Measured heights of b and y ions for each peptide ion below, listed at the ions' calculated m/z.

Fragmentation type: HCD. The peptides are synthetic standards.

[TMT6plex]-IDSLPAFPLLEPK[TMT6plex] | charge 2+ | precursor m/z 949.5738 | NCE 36
343.2543 9 b1
376.2757 7 y1
458.2812 31 b2
473.3285 100 y2
545.3132 43 b3
602.3711 13 y3
658.3973 51 b4
715.4551 9 y4
755.4501 5 b5
826.4872 21 b6
828.5392 3 y5
925.5920 31 y6
973.5556 30 b7
1072.6604 6 y7
1143.6975 2 y8
1183.6924 6 b9
1240.7502 23 y9
1296.7765 5 b10
1425.8191 8 b11
1440.8663 2 y11
1555.8933 2 y12

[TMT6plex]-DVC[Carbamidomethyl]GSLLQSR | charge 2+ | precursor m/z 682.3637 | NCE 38
175.1190 100 y1
262.1510 15 y2
345.1971 100 b1
444.2656 29 b2
604.2962 26 b3
661.3177 30 b4
748.3497 86 b5
760.4312 16 y7
861.4338 82 b6
920.4619 45 y8
974.5178 46 b7
1019.5302 81 y9
1102.5764 15 b8
1189.6084 14 b9

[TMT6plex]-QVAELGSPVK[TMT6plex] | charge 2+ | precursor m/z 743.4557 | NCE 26
358.2288 100 b1
358.7289 5 y5++
376.2757 70 y1
457.2972 76 b2
475.3441 7 y2
528.3343 43 b3
572.3969 97 y3
657.3769 91 b4
659.4290 34 y4
716.4504 100 y5
770.4610 85 b5
827.4824 40 b6
829.5345 74 y6
914.5145 78 b7
958.5771 34 y7
1029.6141 88 y8
1110.6356 40 b9
1128.6826 72 y9

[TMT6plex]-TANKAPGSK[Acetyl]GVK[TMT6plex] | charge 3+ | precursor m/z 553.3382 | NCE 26
322.7001 13 b4++
351.7392 5 y4++
358.2186 19 b5++
376.2757 25 y1
395.2552 4 y5++
406.7450 5 b6++
435.2558 3 b7++
472.2923 100 y7++
475.3441 9 y2
478.7718 4 b8++
507.8109 7 y8++
532.3656 38 y3
563.8245 16 b9++
592.3353 6 b10++
641.8694 7 b11++
644.3929 6 b4
702.4711 7 y4
715.4300 50 b5
846.5247 5 y6
943.5774 23 y7

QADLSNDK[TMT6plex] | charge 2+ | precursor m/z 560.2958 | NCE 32
200.1030 22 b2
315.1299 23 b3
376.2757 46 y1
491.3027 35 y2
605.3456 57 y3
692.3776 100 y4
805.4617 22 y5
920.4886 40 y6

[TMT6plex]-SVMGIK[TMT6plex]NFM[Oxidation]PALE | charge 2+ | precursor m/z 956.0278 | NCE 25
148.0604 3 y1
261.1445 9 y2
317.2022 12 b1
416.2707 15 b2
429.2344 38 y4
537.8409 10 b6++
547.3112 15 b3
576.2698 3 y5
594.8624 15 b7++
604.3326 10 b4
668.3966 60 b8++
717.4167 12 b5
741.9143 100 b9++
790.4407 9 b10++
825.9592 77 b11++
882.5013 76 b12++